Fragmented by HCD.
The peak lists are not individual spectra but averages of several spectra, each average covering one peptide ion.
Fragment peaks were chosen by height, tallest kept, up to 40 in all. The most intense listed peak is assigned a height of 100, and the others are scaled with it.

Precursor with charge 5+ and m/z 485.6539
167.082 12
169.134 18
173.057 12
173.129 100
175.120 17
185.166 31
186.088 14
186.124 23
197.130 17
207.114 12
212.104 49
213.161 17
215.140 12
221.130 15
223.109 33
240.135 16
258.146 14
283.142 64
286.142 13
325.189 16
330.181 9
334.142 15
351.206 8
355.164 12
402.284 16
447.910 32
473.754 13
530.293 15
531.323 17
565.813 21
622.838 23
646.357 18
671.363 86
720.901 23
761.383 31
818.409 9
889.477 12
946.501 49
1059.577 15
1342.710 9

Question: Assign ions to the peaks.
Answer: 402.28 = y3, 531.32 = y4, 646.36 = y5, 761.38 = y6, 889.48 = y7, 946.50 = y8, 473.75 = y8 2+, 1059.58 = y9, 530.29 = y9 2+, 565.81 = y10 2+, 622.84 = y11 2+, 671.36 = y12 2+, 447.91 = y12 3+, 720.90 = y13 2+, 173.06 = b2, 286.14 = b3, 355.16 = b4-H2O, 258.15 = a3, 169.13 = VP-CO internal, 185.17 = IV-CO internal, 186.09 = NA internal, 186.12 = GK internal, 197.13 = VP internal, 212.10 = PN internal, 213.16 = IV internal, 283.14 = PNA internal

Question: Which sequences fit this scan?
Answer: DGISYTFSIVPNALGKDDEVRK
Confidence: 0.99

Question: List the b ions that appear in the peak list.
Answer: b2 and b3.

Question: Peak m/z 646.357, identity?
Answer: At m/z 646.357: y5, corresponding to the last 5 residues (DEVRK), charge 1+.

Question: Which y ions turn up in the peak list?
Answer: y3, y4, y5, y6, y7, y8, y9, y10, y11, y12 and y13.